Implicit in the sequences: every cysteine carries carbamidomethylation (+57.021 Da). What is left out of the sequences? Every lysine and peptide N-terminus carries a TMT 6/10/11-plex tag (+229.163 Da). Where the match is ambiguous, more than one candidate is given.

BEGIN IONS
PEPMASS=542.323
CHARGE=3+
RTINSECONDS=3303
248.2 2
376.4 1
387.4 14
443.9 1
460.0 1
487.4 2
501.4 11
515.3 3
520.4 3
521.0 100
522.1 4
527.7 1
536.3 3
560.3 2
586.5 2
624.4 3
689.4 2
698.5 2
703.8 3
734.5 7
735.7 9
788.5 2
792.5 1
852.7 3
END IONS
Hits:
1. KADIDM[Oxidation]TK - 0.99
Molecular formula: C62[13C]12H128N13[15N]3O21S; Calculated mass: 1623.9474 Da; Intensity explained: 17%; Bonds covered: 2 of 7; Species: Paratrimastix pyriformis; Precursor neutral mass: 1623.947 Da
Assigned peaks: y3 +M[Oxidation]TK (624.4), y5 +ID (852.7), b3^2 +KAD (387.4), b5^2 +ID (501.4)

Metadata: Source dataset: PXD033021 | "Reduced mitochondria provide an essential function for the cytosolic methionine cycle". Material from Paratrimastix pyriformis was analysed. The sample: material: cells; tmt channels: differential centrifugation subcellular fractions (LOPIT). Proteins were digested with trypsin. Precursors were fragmented using CID; instrument: Orbitrap Fusion. The fragment scans are low resolution (about ±0.5 m/z).